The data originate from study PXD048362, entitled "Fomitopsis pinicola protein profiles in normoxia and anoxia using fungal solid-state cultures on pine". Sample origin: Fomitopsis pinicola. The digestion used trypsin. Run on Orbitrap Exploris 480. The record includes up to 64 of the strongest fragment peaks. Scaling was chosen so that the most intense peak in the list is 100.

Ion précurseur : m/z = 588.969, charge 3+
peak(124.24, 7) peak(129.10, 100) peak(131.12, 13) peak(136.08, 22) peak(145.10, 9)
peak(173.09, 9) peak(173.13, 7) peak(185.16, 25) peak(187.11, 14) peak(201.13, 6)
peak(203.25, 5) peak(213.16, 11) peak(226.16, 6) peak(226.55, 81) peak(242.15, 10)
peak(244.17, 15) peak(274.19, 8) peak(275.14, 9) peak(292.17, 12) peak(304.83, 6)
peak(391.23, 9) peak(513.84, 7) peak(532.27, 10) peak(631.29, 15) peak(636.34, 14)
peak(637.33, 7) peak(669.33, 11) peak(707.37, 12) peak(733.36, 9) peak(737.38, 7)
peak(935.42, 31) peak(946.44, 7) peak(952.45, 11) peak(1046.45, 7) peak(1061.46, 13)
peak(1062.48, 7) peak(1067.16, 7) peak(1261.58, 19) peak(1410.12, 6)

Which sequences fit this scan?
YKVISIDNYHNSSPK
Chance of being right: 99%

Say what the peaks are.
129.10: y1-H2O+
136.08: imm. Y
226.16: y2-H2O+
244.17: y2+
275.14: b2-NH3+
292.17: b2+
391.23: b3+
532.27: y5+
631.29: y11++
669.33: y6+
737.38: y13++
946.44: y8+
1061.46: y9+
1261.58: y11+

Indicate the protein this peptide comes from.
NAD-dependent epimerase/dehydratase domain-containing protein (FOMPIDRAFT_1028703, S8EEI0, Fomitopsis schrenkii), residues 752 to 766.

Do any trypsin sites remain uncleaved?
Uncut after K2; total 1.

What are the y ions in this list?
y2, y5, y6, y8, y9, y11 and y13.